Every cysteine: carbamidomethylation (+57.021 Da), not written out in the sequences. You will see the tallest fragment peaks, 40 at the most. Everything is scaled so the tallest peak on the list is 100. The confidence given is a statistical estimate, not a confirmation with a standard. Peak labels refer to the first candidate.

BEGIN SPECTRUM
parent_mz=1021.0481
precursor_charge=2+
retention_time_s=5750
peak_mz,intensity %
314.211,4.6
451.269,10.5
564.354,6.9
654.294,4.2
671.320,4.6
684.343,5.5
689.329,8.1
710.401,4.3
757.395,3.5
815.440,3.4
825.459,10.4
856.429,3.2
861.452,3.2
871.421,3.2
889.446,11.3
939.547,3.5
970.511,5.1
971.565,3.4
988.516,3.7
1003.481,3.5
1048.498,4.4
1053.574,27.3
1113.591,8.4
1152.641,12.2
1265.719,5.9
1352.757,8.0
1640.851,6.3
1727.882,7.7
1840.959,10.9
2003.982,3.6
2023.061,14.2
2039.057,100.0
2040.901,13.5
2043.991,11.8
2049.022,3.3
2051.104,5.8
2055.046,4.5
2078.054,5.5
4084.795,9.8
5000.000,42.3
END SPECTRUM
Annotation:
| m/z | ion |
|---|---|
| 314.211 | b3 |
| 451.269 | y3 |
| 564.354 | y4 |
| 825.459 | y6 |
| 1053.574 | y8 |
| 1152.641 | y9 |
| 1265.719 | y10 |
| 1352.757 | y11 |
| 1640.851 | y13 |
| 1727.882 | y14 |
Possible identities:
- TLVSKCSLVDLNFLLYR, probability 0.90
Formula: C93H153N23O26S | Calculated mass: 2040.1078 Da | Intensity explained: 24% | Bonds covered: 9 of 16 | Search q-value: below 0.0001 | Residues the ladder does not order: T1-V3, K5-C6, D10-L11, N12-F13, L15-R17

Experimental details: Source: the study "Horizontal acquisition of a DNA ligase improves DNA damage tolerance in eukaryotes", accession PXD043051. Organism(s): Adineta vaga. Sample conditions: material: whole animal soluble protein extract. The protease used was trypsin. Tandem mass spectra were obtained on timsTOF Pro.